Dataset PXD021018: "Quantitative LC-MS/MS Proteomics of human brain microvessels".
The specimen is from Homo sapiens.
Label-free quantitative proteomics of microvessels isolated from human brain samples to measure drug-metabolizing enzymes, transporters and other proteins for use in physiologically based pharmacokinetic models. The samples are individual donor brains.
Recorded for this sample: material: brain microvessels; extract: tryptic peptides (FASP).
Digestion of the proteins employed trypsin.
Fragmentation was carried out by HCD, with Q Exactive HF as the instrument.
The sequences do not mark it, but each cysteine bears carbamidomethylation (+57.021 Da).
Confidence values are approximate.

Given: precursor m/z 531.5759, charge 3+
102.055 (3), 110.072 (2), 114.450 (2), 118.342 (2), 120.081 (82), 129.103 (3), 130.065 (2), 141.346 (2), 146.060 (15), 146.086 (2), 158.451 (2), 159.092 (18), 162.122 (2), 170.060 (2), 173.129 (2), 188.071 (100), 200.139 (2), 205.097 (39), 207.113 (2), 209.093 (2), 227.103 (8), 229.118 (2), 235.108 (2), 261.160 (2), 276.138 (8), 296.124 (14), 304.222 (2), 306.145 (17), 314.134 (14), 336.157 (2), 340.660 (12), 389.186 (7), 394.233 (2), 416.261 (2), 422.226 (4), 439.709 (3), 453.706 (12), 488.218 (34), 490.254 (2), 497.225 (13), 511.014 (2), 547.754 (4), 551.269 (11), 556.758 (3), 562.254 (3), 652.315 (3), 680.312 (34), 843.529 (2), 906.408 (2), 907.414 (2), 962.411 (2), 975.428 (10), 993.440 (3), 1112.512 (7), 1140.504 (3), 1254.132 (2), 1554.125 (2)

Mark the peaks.
205.097 = y(1), 306.145 = y(2), 422.226 = b(3), 551.269 = b(4), 276.138 = b(4) 2+, 680.312 = b(5), 340.660 = b(5) 2+, 389.186 = b(6) 2+, 906.408 = b(7), 453.706 = b(7) 2+, 993.440 = b(8), 497.225 = b(8) 2+, 1140.504 = b(9), 975.428 = b(8)-H2O, 488.218 = b(8)-H2O 2+, 394.233 = a(3), 652.315 = a(5), 1112.512 = a(9), 207.113 = internal-SF-CO, 209.093 = internal-EP-H2O, 227.103 = internal-EP, 235.108 = internal-SF, 296.124 = internal-PES-H2O, 314.134 = internal-PES, 102.055 = imm. E, 110.072 = imm. H, 120.081 = imm. F, 159.092 = imm. W

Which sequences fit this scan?
RQHEEPESFFTW
Confidence: confident, 99%